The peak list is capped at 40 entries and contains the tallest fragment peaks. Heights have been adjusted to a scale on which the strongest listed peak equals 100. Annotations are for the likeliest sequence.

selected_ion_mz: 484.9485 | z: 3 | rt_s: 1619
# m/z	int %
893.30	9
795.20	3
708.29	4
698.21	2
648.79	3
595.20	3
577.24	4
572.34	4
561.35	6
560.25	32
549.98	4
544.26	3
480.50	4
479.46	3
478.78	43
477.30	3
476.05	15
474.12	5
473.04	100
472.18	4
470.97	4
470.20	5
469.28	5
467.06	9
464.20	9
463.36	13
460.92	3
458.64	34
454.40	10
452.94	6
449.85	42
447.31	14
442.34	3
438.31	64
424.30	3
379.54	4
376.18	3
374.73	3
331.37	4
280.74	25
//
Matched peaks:
280.74: y3^2
374.73: y5^2
376.18: y1
424.30: y6^2
438.31: b7-H2O^2
447.31: b7^2
463.36: y2
477.30: a3
478.78: parent-H2O^3
560.25: y3
561.35: y3 iso1
893.30: b7
Best hit: (+229.16)-TSSTVSTPSK(+229.16)
Probability: 98%
PTMs: a TMT 6/10/11-plex tag on the N-terminus and a TMT 6/10/11-plex tag on K10; Molecular formula: C56[13C]8H111N13[15N]2O22; Theoretical neutral mass: 1451.8237 Da; Explained intensity: 42%; Bond coverage: 5 of 9; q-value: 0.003; Observed mass: 1451.824 Da

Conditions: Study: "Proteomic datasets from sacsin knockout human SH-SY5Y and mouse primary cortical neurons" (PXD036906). The biological material was derived from Mus musculus. Cleaved with trypsin. Peptide fragmentation: CID. Fragment m/z values are accurate only to about 0.5.